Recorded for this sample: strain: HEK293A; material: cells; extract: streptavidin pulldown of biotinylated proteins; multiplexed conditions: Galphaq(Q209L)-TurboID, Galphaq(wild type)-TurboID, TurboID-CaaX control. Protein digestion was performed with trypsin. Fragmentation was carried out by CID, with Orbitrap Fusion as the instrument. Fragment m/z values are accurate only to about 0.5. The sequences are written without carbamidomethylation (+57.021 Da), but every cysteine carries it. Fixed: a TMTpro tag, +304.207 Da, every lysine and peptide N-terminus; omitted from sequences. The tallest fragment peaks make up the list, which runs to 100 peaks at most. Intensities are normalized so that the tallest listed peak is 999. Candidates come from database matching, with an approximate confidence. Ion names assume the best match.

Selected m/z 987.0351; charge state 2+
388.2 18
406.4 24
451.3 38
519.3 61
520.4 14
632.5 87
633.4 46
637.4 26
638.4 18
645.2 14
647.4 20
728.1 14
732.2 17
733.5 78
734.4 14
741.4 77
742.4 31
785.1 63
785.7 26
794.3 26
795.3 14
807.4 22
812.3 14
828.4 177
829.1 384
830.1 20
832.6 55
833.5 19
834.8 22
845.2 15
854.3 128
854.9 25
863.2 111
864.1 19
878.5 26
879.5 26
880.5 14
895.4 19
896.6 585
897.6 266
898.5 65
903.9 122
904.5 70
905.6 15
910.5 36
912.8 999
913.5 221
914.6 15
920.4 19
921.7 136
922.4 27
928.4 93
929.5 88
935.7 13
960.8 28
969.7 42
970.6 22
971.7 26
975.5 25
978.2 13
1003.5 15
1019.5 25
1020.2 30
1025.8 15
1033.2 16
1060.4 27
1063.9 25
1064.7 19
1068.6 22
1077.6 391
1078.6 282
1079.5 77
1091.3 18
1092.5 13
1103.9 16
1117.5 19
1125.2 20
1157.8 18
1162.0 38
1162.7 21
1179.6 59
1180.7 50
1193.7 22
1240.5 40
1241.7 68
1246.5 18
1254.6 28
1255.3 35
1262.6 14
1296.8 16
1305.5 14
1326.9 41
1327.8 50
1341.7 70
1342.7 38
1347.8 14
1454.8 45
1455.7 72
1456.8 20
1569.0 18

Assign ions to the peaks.
647.4 y6
1077.6 y9 +PWF
1341.7 y11 +TY
406.4 b1 +T
632.5 b3 +II
733.5 b4 +T
896.6 b5 +Y
1179.6 b7 +PW
1326.9 b8 +F
878.5 b5-18
633.4 b3 isotope
734.4 b4 isotope
897.6 b5 isotope
1078.6 y9 isotope
1180.7 b7 isotope
1342.7 y11 isotope

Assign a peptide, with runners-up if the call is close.
TIITYPWFQNSSVI (very strong)